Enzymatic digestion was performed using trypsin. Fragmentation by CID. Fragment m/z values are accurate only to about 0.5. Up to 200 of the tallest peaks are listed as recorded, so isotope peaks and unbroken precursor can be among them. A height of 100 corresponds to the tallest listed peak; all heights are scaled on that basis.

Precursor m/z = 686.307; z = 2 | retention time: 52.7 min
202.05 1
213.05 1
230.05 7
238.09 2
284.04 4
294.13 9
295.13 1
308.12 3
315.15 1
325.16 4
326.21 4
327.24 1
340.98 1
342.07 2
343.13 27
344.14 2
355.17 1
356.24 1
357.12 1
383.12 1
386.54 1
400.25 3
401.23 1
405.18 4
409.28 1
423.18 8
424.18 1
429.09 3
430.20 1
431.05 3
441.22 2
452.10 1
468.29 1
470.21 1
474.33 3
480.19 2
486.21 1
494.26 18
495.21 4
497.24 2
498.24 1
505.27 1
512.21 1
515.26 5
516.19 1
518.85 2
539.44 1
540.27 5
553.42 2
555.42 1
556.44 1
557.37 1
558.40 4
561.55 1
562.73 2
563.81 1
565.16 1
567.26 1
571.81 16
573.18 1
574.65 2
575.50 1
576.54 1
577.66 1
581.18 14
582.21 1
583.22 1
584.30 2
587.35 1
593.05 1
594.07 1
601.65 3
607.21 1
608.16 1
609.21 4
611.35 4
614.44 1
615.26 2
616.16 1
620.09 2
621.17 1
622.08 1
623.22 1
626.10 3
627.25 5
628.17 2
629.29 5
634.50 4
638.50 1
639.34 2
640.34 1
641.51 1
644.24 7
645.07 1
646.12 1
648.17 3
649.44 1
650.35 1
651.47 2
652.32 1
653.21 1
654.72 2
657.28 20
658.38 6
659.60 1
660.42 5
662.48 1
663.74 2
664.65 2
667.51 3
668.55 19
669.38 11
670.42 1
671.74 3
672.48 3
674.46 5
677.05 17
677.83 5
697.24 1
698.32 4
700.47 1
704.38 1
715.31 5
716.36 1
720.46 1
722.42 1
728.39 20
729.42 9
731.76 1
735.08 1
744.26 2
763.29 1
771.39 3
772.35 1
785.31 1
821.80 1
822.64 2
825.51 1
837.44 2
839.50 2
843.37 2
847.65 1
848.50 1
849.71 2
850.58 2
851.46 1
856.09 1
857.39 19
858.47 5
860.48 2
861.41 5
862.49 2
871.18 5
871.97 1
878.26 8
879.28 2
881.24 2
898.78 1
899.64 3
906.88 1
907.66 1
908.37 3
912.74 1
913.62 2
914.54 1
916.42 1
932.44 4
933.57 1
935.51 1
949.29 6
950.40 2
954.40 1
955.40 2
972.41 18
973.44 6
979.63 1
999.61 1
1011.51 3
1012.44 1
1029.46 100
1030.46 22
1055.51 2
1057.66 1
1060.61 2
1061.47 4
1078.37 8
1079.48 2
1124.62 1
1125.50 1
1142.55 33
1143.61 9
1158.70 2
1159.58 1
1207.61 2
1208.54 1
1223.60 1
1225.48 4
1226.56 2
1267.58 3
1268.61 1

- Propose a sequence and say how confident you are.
  NDLGDEAYAEFK
Confidence: 0.99

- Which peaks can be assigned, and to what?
  - y9, 1029.46
- y10, 1142.55
- b3, 343.13
- y9 isotope, 1030.46
- y6, 728.39
- y5, 657.28
- y7, 857.39
- y8, 972.41
- y4, 494.26
- precursor-18^2, 677.05
- y10^2, 571.81
- y6 isotope, 729.42
- y2, 294.13
- y10 isotope, 1143.61
- b10, 1078.37
- b8, 878.26
- y3, 423.18
- b6, 644.24
- b2, 230.05
- b9, 949.29
- y8 isotope, 973.44
- y5 isotope, 658.38
- b7, 715.31
- b6-17, 627.25
- y11^2, 629.29
- y7 isotope, 858.47
- b7-17, 698.32
- y4 isotope, 495.21
- b11, 1225.48
- b10-17, 1061.47
- y3-18, 405.18
- b3-18, 325.16
- b4, 400.25
- b10 isotope, 1079.48
- y5-18, 639.34
- b5-18, 497.24
- b11 isotope, 1226.56
- b6-17 isotope, 628.17
- b8 isotope, 879.28
- b9 isotope, 950.40
- b6 isotope, 645.07
- b7 isotope, 716.36
- y5-18 isotope, 640.34
- y3 isotope, 424.18
- b4 isotope, 401.23

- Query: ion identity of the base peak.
  Peak m/z 1029.46 -> y9: the last 9 residues (GDEAYAEFK), charge 1+.